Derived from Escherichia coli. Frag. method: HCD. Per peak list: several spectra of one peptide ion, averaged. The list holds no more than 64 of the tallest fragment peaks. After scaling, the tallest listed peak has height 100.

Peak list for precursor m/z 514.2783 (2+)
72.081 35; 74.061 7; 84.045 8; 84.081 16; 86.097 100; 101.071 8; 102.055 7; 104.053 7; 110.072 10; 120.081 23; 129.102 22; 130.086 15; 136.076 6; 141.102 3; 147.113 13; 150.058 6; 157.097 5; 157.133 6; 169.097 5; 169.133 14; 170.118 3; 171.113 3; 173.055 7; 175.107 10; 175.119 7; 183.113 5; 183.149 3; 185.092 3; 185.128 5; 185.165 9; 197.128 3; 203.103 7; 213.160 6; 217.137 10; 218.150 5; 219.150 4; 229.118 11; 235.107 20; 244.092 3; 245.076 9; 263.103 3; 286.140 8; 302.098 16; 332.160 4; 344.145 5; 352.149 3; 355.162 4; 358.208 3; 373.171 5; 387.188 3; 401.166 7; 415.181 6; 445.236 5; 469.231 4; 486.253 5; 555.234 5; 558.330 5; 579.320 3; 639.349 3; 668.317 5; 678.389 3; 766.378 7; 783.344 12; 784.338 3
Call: TTFVTKTVM, probability 99%
Molecular formula: C46H78N10O14S | Calculated mass: 1026.5420 Da | Share of listed intensity explained: 22% | Protein: Large ribosomal subunit protein uL16 (rplP, P0ADY7) | Location: 128-136
Peak assignments: 72.08 immonium V, 74.06 a1+, 84.08 immonium K-NH3, 104.05 immonium M, 120.08 immonium F, 150.06 y1+, 175.11 a2+, 185.09 b2-H2O+, 203.10 b2+, 332.16 b3-H2O+, 579.32 y5+, 678.39 b6+